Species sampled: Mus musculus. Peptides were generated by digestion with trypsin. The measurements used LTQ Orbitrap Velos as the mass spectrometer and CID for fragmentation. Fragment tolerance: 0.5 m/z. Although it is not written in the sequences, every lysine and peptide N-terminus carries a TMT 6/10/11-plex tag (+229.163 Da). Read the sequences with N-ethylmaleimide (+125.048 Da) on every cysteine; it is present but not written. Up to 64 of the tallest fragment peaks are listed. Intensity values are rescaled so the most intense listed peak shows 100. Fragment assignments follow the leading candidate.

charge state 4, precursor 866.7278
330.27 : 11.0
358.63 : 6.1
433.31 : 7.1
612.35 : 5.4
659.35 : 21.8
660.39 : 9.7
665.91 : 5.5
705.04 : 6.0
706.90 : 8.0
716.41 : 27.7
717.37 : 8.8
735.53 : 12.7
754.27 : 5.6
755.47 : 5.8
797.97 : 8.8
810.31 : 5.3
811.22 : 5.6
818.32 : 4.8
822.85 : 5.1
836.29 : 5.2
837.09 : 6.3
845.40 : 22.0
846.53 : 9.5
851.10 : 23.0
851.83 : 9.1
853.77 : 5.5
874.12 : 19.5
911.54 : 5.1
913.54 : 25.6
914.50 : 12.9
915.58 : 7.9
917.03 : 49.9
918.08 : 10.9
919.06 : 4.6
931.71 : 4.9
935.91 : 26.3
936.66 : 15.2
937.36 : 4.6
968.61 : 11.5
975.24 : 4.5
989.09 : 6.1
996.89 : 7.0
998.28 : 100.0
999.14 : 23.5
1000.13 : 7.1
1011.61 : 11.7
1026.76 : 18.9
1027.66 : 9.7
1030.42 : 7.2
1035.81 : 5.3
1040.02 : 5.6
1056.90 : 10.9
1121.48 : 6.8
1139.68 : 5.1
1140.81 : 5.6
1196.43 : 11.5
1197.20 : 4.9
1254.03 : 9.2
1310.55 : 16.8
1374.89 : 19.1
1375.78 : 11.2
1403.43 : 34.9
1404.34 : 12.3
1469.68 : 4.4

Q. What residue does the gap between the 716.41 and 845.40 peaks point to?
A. The interval measures 128.99 and matches glutamate (E), residue mass 129.04.

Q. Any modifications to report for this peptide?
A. None to report.

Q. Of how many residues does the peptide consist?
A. A total of 27 residues.

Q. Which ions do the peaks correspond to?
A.
y2 +GK	433.31
y4 +PE	659.35
y4²⁺	330.27
y5 +G	716.41
y6 +E	845.40
y11²⁺	706.90
y12 +G	1469.68
y12²⁺	735.53
y16²⁺	1056.90
b7	913.54
b15²⁺	998.28
b16²⁺ +G	1026.76
b18²⁺ +PE	1139.68
b19²⁺ +I	1196.43
b20²⁺ +D	1254.03
b21²⁺ +I	1310.55
b22²⁺ +E	1374.89
b23²⁺ +G	1403.43
y4+i	660.39
y5+i	717.37
y6+i	846.53
b7+i	914.50

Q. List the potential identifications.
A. GDVDLALPNVEGDLKGPEIDIEGPEGK
Assignment confidence: 99%